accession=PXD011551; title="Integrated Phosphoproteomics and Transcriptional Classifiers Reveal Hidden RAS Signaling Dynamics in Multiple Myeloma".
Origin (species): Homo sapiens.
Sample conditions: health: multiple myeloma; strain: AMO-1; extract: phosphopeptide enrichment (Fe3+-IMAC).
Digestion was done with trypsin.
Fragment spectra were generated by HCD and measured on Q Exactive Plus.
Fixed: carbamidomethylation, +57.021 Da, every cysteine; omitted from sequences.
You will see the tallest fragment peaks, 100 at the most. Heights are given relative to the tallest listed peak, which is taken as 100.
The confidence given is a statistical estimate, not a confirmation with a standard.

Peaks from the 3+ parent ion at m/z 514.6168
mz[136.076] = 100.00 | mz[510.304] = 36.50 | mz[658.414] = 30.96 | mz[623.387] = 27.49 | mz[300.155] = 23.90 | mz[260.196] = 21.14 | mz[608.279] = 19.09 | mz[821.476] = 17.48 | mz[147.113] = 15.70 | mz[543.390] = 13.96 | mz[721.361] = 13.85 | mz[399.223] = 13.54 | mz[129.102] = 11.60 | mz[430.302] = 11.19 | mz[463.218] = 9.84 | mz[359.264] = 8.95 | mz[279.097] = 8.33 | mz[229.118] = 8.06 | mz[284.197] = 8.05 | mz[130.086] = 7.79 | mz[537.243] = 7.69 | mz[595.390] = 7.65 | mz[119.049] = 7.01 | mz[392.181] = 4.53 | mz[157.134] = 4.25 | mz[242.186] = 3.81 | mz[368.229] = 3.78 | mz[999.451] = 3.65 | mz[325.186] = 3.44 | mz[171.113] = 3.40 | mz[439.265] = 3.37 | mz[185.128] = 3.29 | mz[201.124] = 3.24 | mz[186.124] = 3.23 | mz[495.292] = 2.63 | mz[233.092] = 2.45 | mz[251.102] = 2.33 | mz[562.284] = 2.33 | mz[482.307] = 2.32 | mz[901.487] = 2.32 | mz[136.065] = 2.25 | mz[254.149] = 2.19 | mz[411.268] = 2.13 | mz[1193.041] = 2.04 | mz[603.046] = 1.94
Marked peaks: 136.076 = Imm-Y, 510.304 = b6-H3PO4, 658.414 = y6, 623.387 = b7-H3PO4, 300.155 = DLA internal, 260.196 = y2, 608.279 = b6, 821.476 = y7, 147.113 = y1, 543.390 = y5, 721.361 = b7, 399.223 = DLAV internal, 129.102 = y1-H2O, 430.302 = y4, 463.218 = ALYD internal, 359.264 = y3, 279.097 = YD internal, 229.118 = DL internal, 284.197 = LAV internal, 130.086 = y1-NH3, 537.243 = b5, 392.181 = LYD internal, 157.134 = LA-CO internal, 242.186 = y2-H2O, 368.229 = b4-H3PO4, 999.451 = b9, 171.113 = AV internal, 439.265 = b5-H3PO4, 185.128 = LA internal, 201.124 = DL-CO internal, 186.124 = b2, 251.102 = YD-CO internal, 901.487 = b9-H3PO4
Possible identities:
  KGS(ph)LAALYDLAVLK | 0.99
Modifications: phosphorylation on S3 | Explained intensity: 92% | Backbone bonds with an ion: 10 of 13 | Protein: Nuclear factor related to kappa-B-binding protein (NFRKB, Q6P4R8) | Organism: Homo sapiens | Measured neutral mass: 1540.829 Da